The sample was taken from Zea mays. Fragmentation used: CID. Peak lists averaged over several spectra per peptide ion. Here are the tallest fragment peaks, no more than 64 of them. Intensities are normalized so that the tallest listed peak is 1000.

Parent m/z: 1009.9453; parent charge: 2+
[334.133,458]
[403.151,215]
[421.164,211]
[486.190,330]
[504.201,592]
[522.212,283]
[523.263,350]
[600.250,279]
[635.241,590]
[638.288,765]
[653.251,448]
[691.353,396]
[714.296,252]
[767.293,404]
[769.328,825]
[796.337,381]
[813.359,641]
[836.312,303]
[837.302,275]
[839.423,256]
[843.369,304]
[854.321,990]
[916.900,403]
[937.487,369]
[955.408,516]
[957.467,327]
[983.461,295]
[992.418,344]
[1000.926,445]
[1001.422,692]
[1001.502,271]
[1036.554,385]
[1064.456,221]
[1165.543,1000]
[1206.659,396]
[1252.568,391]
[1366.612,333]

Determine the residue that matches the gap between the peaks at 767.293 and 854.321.
Delta = 87.028; match: serine (S) (residue mass 87.032).

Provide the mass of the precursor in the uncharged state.
2017.876 Da, i.e. (m/z − 1.00728) × 2.

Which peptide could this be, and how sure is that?
DAFSTMNSPLWMDSSTTK
P(correct): 99%

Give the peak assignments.
334.133 → b3
403.151 → b4-18
421.164 → b4
504.201 → b5-18
522.212 → b5
523.263 → y5
635.241 → b6-18
638.288 → y6
653.251 → b6
767.293 → b7
769.328 → y7
836.312 → b8-18
837.302 → b8-17
843.369 → y15^2+
854.321 → b8
916.900 → y16^2+
955.408 → y8
1000.926 → p-18^2+
1001.422 → p-17^2+
1064.456 → b10
1165.543 → y10
1252.568 → y11
1366.612 → y12

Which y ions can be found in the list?
y5, y6, y7, y8, y10, y11, y12, y15 and y16.

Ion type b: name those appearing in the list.
b3, b4, b5, b6, b7, b8 and b10.